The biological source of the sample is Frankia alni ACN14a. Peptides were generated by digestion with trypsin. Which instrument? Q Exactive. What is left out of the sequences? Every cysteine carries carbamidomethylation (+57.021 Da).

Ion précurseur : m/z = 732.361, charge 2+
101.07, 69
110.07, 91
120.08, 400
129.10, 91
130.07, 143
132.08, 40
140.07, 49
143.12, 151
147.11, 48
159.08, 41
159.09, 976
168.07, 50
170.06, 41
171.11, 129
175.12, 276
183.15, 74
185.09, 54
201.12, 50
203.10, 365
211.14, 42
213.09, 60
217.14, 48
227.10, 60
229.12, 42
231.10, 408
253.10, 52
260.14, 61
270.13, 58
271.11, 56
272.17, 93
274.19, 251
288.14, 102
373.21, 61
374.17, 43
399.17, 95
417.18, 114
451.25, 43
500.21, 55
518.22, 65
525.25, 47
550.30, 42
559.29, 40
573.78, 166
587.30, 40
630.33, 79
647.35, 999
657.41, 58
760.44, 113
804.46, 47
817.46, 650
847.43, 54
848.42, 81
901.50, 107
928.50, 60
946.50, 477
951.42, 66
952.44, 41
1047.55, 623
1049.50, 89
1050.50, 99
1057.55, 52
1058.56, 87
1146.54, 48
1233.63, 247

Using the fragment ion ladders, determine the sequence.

A neutral mass of 1462.707 Da follows from the precursor at m/z 732.361 with charge 2+.

y series from the C-terminal end, starting value H2O + H+ (19.018):
y1 175.12: +156.10 = R
y2 274.19: +99.07 = V
y4 550.30: +276.11 = tentatively E + F, order unknown
y5 647.35: +97.05 = P
y6 760.44: +113.09 = L/I
y7 817.46: +57.02 = G
y8 946.50: +129.04 = E
y9 1047.55: +101.05 = T
y10 1233.63: +186.08 = W
MH+ exceeds the last y ion by 230.08, corresponding to tentatively E + T, order unknown

b ladder as read from the N-terminus, with a proton (1.007) as the base:
b2 231.10: +230.09 = tentatively E + T, or M + V, order unknown
b3 417.18: +186.08 = W
b4 518.22: +101.04 = T

These steps get as far as <gap 230.09>WTEGLP<gap 276.11>VR, leaving the gaps open. Read L as L or I.

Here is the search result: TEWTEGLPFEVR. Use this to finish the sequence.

230.09 = TE (calculated 230.090)
276.11 = FE (calculated 276.111)
Whole peptide: calculated 1462.709 Da, measured 1462.707.

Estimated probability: 0.99
Assigned peaks: 120.08 (imm(F)), 143.12 (internal-GL-28), 159.09 (imm(W)), 171.11 (internal-GL), 175.12 (y1), 183.15 (internal-LP-28), 201.12 (internal-EV-28), 203.10 (a2), 211.14 (internal-LP), 213.09 (b2-18), 229.12 (internal-EV), 231.10 (b2), 260.14 (internal-WT-28), 274.19 (y2), 288.14 (internal-WT), 374.17 (internal-PFE), 399.17 (b3-18), 417.18 (b3), 500.21 (b4-18), 518.22 (b4), 550.30 (y4), 630.33 (y5-17), 647.35 (y5), 760.44 (y6), 817.46 (y7), 946.50 (y8), 1047.55 (y9), 1233.63 (y10)